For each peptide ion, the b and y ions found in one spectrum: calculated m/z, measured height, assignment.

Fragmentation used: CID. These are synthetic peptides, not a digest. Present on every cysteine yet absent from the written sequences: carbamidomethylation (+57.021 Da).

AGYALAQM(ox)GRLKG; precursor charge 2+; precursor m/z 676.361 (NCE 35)
1148.588=5713 (b11),
1035.504=2856 (b10),
989.556=2142 (y9),
876.472=7144 (y8),
822.381=714 (b8),
805.435=3572 (y7),
640.843=2142 (y12++),
638.845=2142 (b12++),
612.332=10000 (y11++),
574.798=2142 (b11++),
547.287=3572 (b6),
530.800=2856 (y10++),
530.341=5713 (y5),
518.256=2142 (b10++),
495.282=1428 (y9++),
476.250=2856 (b5),
473.319=714 (y4),
403.221=1428 (y7++),
363.166=2856 (b4),
317.218=714 (y3),
292.129=2142 (b3)

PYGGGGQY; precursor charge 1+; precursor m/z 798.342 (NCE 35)
701.289=2600 (y7),
617.268=10000 (b7),
538.226=4199 (y6),
489.209=2100 (b6),
481.204=800 (y5),
432.188=1100 (b5),
424.183=200 (y4),
375.166=600 (b4),
367.161=300 (y3),
318.145=500 (b3),
310.140=600 (y2)

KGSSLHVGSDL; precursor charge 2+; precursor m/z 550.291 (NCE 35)
971.479=2200 (y10),
968.480=300 (b10),
914.458=300 (y9),
853.453=300 (b9),
827.426=400 (y8),
766.421=500 (b8),
740.394=300 (y7),
709.399=2600 (b7),
627.310=900 (y6),
610.331=1899 (b6),
490.251=1500 (y5),
486.243=200 (y10++),
484.743=10000 (b10++),
473.272=500 (b5),
457.733=200 (y9++),
427.230=900 (b9++),
414.217=200 (y8++),
391.182=600 (y4),
383.714=300 (b8++),
360.188=200 (b4),
355.203=300 (b7++),
334.161=100 (y3),
305.669=300 (b6++),
247.129=500 (y2)

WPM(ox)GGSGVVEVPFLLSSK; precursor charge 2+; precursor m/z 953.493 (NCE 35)
1672.840=141 (b16),
1622.846=423 (y16),
1585.808=704 (b15),
1475.810=1267 (y15),
1472.724=563 (b14),
1418.789=563 (y14),
1361.767=845 (y13),
1359.640=282 (b13),
1274.735=1691 (y12),
1217.714=845 (y11),
1118.646=5776 (y10),
1115.519=3240 (b11),
1019.577=3521 (y9),
1016.451=1267 (b10),
890.535=2817 (y8),
887.408=1267 (b9),
860.453=4226 (y17++),
811.927=282 (y16++),
791.466=10000 (y7),
788.340=1127 (b8),
694.413=282 (y6),
689.271=282 (b7),
637.871=141 (y12++),
632.250=282 (b6),
609.361=141 (y11++),
547.345=563 (y5),
545.218=282 (b5),
488.196=141 (b4),
434.261=986 (y4),
431.175=282 (b3),
321.177=845 (y3)

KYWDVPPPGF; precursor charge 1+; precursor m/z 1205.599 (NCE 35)
1040.520=900 (b9),
983.499=400 (b8),
914.441=200 (y8),
886.446=400 (b7),
789.393=700 (b6),
728.361=100 (y7),
692.340=2500 (b5),
613.334=700 (y6),
593.272=100 (b4),
514.266=10000 (y5),
478.245=300 (b3),
417.213=1801 (y4)

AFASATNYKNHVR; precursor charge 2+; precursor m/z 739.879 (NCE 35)
1304.638=2600 (b12),
1260.644=1801 (y11),
1205.570=1200 (b11),
1189.607=2600 (y10),
1102.575=3000 (y9),
1068.511=1200 (b10),
1031.538=8999 (y8),
954.468=800 (b9),
930.490=6401 (y7),
826.373=1400 (b8),
816.448=4800 (y6),
704.360=3201 (y12++),
663.310=400 (b7),
653.384=5801 (y5),
652.823=200 (b12++),
630.826=10000 (y11++),
603.289=400 (b11++),
595.307=7402 (y10++),
551.791=2000 (y9++),
549.267=800 (b6),
534.759=400 (b10++),
525.289=7598 (y4),
516.273=1600 (y8++),
477.738=1400 (b9++),
465.749=400 (y7++),
448.219=800 (b5),
411.246=3000 (y3),
377.182=600 (b4),
290.150=600 (b3),
274.187=1000 (y2),
219.113=800 (b2)

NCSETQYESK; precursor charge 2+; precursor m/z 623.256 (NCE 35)
1099.400=800 (b9),
1012.368=800 (b8),
971.432=10000 (y8),
884.400=2800 (y7),
883.325=267 (b7),
755.357=3601 (y6),
720.262=400 (b6),
654.309=1200 (y5),
592.203=1333 (b5),
566.235=2666 (y9++),
526.251=2267 (y4),
491.155=933 (b4),
363.187=933 (y3),
362.113=400 (b3),
275.081=2400 (b2),
234.145=1333 (y2)

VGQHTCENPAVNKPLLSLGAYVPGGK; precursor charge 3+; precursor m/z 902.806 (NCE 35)
1513.874=700 (y15),
1435.675=700 (b13),
1399.831=300 (y14),
1307.580=1500 (b12),
1280.652=500 (b25++),
1275.660=300 (y24++),
1271.736=10000 (y13),
1252.142=100 (b24++),
1223.631=300 (b23++),
1211.631=1100 (y23++),
1193.537=5400 (b11),
1175.105=9102 (b22++),
1174.683=400 (y12),
1143.102=1100 (y22++),
1125.570=2500 (b21++),
1094.468=2700 (b10),
1092.578=2000 (y21++),
1061.599=1500 (y11),
1044.039=600 (b20++),
1023.431=400 (b9),
1012.562=800 (y20++),
1008.520=600 (b19++),
980.009=1600 (b18++),
948.515=3601 (y10),
926.378=3101 (b8),
923.467=200 (b17++),
891.020=3301 (y18++),
879.951=1600 (b16++),
861.483=1400 (y9),
842.493=400 (y17++),
823.409=1200 (b15++),
812.336=1100 (b7),
806.975=900 (y16++),
766.867=500 (b14++),
757.440=1000 (y15++),
748.399=3701 (y8),
718.341=500 (b13++),
700.419=900 (y14++),
691.377=900 (y7),
683.293=500 (b6),
654.294=700 (b12++),
636.372=400 (y13++),
620.340=800 (y6),
597.272=900 (b11++),
547.738=2000 (b10++),
523.262=600 (b5),
512.219=500 (b9++),
463.693=300 (b8++),
457.277=500 (y5),
422.215=400 (b4),
358.208=5000 (y4),
261.156=100 (y3)

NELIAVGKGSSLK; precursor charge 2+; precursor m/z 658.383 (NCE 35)
1169.652=500 (b12),
1072.672=1700 (y11),
1056.568=300 (b11),
969.536=200 (b10),
959.588=5400 (y10),
882.504=200 (b9),
846.504=10000 (y9),
825.483=200 (b8),
775.467=3401 (y8),
697.388=200 (b7),
676.399=5898 (y7),
640.366=3799 (b6),
619.377=1100 (y6),
601.361=1300 (y12++),
585.330=500 (b12++),
541.298=1500 (b5),
536.840=4600 (y11++),
528.788=400 (b11++),
491.282=1600 (y5),
480.298=700 (y10++),
470.261=1200 (b4),
441.756=200 (b9++),
434.261=300 (y4),
423.756=400 (y9++),
413.245=100 (b8++),
388.237=200 (y8++),
357.177=5601 (b3),
347.229=200 (y3),
338.703=400 (y7++),
260.197=200 (y2),
244.093=1801 (b2)

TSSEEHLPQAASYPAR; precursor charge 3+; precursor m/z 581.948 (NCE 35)
1151.533=116 (b11),
1080.496=465 (b10),
1009.458=349 (b9),
960.490=233 (y9),
881.400=116 (b8),
863.437=233 (y8),
821.895=581 (y15++),
785.363=698 (b15++),
784.347=1628 (b7),
778.379=8838 (y14++),
749.844=233 (b14++),
735.378=3489 (y7),
734.863=465 (y13++),
701.318=1511 (b13++),
671.263=465 (b6),
670.341=1163 (y12++),
664.341=4419 (y6),
619.786=3372 (b12++),
605.820=465 (y11++),
593.304=10000 (y5),
576.270=3721 (b11++),
540.751=3953 (b10++),
537.291=814 (y10++),
534.204=349 (b5),
506.272=4187 (y4),
505.233=3022 (b9++),
480.749=3372 (y9++),
441.204=233 (b8++),
432.222=116 (y8++),
405.162=233 (b4),
368.193=349 (y7++),
343.209=4187 (y3),
332.674=233 (y6++),
297.156=116 (y5++),
253.640=233 (y4++),
189.087=581 (b2),
175.119=233 (y1)

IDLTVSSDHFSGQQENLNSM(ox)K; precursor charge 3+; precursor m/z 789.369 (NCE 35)
1387.649=300 (b13),
1259.590=200 (b12),
1251.563=200 (y11),
1202.569=500 (b11),
1164.531=1000 (y10),
1127.008=900 (y20++),
1115.537=300 (b10),
1110.497=300 (b20++),
1107.510=100 (y9),
1069.495=5000 (y19++),
1036.980=400 (b19++),
1012.953=5801 (y18++),
993.464=900 (b18++),
979.451=1000 (y8),
968.468=200 (b9),
962.429=5698 (y17++),
936.442=1200 (b17++),
912.894=10000 (y16++),
879.900=500 (b16++),
869.378=2100 (y15++),
851.393=1200 (y7),
825.862=900 (y14++),
822.879=1100 (b15++),
768.349=1200 (y13++),
758.357=1899 (b14++),
722.350=1100 (y6),
716.383=300 (b7),
699.820=500 (y12++),
694.328=600 (b13++),
626.285=400 (y11++),
608.307=600 (y5),
582.769=700 (y10++),
554.259=100 (y9++),
542.318=900 (b5),
495.223=1000 (y4),
490.229=500 (y8++),
443.250=500 (b4),
381.180=600 (y3),
342.202=500 (b3),
294.148=200 (y2),
229.118=200 (b2)

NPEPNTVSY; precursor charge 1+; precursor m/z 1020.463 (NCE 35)
906.420=2900 (y8),
839.389=1700 (b8),
809.368=800 (y7),
752.357=5698 (b7),
680.325=10000 (y6),
653.289=600 (b6),
552.241=300 (b5),
438.198=300 (b4),
368.182=300 (y3),
341.146=300 (b3)

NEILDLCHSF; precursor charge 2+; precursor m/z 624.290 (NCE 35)
1082.494=972 (b9),
1004.487=4443 (y8),
995.461=417 (b8),
891.403=7637 (y7),
858.403=555 (b7),
778.319=5278 (y6),
698.372=1528 (b6),
663.292=2084 (y5),
585.288=1389 (b5),
567.268=1111 (y9++),
550.208=4307 (y4),
541.750=10000 (b9++),
502.747=555 (y8++),
498.234=1111 (b8++),
470.261=1528 (b4),
446.205=833 (y7++),
390.177=833 (y3),
357.177=5835 (b3),
253.118=555 (y2),
244.093=2361 (b2)